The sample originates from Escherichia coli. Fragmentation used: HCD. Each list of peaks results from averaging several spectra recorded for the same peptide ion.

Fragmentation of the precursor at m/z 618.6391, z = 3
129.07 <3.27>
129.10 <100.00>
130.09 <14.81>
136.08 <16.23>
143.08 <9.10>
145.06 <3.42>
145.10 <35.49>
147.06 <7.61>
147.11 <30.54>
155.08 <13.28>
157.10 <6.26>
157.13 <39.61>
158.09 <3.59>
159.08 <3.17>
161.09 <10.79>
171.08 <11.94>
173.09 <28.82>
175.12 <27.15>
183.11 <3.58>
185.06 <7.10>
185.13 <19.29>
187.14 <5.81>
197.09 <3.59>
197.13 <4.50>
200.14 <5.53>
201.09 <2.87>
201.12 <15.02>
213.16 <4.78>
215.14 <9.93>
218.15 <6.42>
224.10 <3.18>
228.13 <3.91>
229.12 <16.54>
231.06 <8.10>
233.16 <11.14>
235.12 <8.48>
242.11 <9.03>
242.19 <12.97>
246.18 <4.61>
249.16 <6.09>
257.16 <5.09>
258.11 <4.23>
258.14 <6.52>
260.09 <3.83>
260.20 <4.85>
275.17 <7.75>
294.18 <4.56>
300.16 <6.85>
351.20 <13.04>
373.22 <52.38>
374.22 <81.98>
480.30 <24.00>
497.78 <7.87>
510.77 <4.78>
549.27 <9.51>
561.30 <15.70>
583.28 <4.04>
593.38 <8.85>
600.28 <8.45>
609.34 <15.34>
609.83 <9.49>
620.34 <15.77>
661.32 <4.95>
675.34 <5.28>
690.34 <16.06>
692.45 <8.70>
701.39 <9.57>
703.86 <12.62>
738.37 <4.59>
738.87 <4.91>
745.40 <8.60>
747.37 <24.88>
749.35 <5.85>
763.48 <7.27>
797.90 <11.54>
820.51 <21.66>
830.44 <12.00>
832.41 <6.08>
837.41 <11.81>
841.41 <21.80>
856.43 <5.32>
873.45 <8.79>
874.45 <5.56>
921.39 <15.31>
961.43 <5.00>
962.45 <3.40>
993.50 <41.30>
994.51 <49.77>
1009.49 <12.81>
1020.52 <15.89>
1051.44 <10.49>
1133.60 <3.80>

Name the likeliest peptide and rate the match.
ATSTSGDTLFQKHEGFK
ID confidence: high

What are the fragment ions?
129.10 [y1-H2O], 130.09 [y1-NH3], 145.10 [a2], 147.11 [y1], 155.08 [b2-H2O], 173.09 [b2], 242.11 [b3-H2O], 260.09 [SGD internal], 294.18 [y2], 351.20 [y3], 510.77 [y8++], 600.28 [y5-NH3], 675.34 [y11++], 703.86 [y12++], 738.37 [y13-H2O++], 738.87 [y13-NH3++], 745.40 [y6], 747.37 [y13++], 797.90 [y14++], 832.41 [y15-H2O++], 841.41 [y15++], 856.43 [y7-NH3], 873.45 [y7], 874.45 [y7 13C], 1020.52 [y8], 1133.60 [y9]

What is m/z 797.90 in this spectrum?
Peak at m/z 797.90, assigned y14++: the last 14 residues (TSGDTLFQKHEGFK), charge 2+.

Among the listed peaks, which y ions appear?
y1, y2, y3, y6, y7, y8, y9, y11, y12, y13, y14 and y15.